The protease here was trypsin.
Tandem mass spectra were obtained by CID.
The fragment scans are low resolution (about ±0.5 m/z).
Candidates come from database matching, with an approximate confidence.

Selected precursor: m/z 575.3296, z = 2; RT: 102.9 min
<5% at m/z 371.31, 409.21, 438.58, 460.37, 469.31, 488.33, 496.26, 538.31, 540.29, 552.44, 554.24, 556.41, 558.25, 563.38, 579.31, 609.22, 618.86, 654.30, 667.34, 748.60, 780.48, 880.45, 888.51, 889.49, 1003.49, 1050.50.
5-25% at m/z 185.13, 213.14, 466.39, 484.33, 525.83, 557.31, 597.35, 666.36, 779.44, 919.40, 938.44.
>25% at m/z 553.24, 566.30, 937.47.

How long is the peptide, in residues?
11 residues long.

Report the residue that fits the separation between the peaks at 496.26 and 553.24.
The gap amounts to 56.98; the matching residue is glycine (G) at residue mass 57.02.

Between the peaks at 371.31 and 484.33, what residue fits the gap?
It works out to 113.02, which fits leucine or isoleucine (L/I) (residue mass 113.08).

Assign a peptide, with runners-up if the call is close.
{"VIGTLLGSFDK": "99%"}

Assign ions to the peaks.
185.13 → a2
213.14 → b2
371.31 → b4
409.21 → y3
466.39 → b5-H2O
469.31 → y9(2+)
484.33 → b5
496.26 → y4
525.83 → y10(2+)
553.24 → y5
554.24 → y5 13C
566.30 → precursor-H2O(2+)
579.31 → b6-H2O
597.35 → b6
654.30 → b7
666.36 → y6
667.34 → y6 13C
779.44 → y7
780.48 → y7 13C
880.45 → y8
888.51 → b9
889.49 → b9 13C
919.40 → y9-H2O
937.47 → y9
938.44 → y9 13C
1003.49 → b10
1050.50 → y10

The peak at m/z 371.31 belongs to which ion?
The ion at m/z 371.31 is b4, corresponding to the first 4 residues (VIGT), charge 1+.

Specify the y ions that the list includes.
y3, y4, y5, y6, y7, y8, y9 and y10.

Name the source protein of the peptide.
Eukaryotic translation initiation factor 3 subunit F (CGI_10023726, K1QTW6), residues 31 to 41 (shared; other genes: 1).